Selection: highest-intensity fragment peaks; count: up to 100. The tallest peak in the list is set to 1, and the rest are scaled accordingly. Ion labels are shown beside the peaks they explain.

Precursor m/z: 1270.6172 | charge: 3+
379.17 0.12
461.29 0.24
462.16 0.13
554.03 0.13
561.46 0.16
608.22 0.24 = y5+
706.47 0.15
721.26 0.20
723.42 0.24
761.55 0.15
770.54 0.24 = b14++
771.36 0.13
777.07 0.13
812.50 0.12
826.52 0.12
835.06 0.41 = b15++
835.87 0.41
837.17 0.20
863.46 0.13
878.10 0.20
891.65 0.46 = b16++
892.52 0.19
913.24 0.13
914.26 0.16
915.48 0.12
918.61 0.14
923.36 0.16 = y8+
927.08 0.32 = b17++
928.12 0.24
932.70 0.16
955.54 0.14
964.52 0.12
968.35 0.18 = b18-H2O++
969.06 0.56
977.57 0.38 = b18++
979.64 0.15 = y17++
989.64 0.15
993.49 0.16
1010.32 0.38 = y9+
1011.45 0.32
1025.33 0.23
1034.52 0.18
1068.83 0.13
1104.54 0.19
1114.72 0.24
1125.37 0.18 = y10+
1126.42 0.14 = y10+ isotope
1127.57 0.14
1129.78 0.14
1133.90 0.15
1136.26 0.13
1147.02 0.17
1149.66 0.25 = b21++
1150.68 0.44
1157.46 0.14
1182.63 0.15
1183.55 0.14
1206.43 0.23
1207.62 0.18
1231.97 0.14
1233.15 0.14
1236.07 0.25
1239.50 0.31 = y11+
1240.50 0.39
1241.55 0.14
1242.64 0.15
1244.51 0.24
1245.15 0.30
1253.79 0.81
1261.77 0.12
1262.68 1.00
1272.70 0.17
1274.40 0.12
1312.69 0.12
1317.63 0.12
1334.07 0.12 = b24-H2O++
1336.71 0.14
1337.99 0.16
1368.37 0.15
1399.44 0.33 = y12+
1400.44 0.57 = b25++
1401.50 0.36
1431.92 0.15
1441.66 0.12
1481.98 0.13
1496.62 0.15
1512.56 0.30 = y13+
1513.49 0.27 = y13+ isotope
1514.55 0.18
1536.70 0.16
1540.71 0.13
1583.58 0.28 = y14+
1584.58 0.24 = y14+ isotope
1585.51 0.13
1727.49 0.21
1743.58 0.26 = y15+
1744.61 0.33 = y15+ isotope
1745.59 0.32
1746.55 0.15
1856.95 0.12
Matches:
* NDKPVRPGQYDGLVELATIC[+57.0215]ALC[+57.0215]NDSSLDFNEAK - 90%
Mass error: +6.9 ppm
Share of listed intensity explained: 30%
Backbone bonds with an ion: 14 of 33
From protein: Sarcoplasmic/endoplasmic reticulum calcium ATPase 1 (ATP2A1, O14983)
Taxon: Homo sapiens
Neutral mass: 3808.830 Da

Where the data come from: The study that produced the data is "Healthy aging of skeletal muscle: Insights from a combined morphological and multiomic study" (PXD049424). The sample under study is from Homo sapiens. Sample conditions: material: skeletal muscle biopsy; clinical group: healthy (no neuromuscular disorder); extract: whole tissue protein lysate, tryptic digest. Proteolysis was carried out with trypsin. Instrument: Orbitrap Fusion Lumos, HCD. MS2 resolution: low (0.5 m/z tolerance).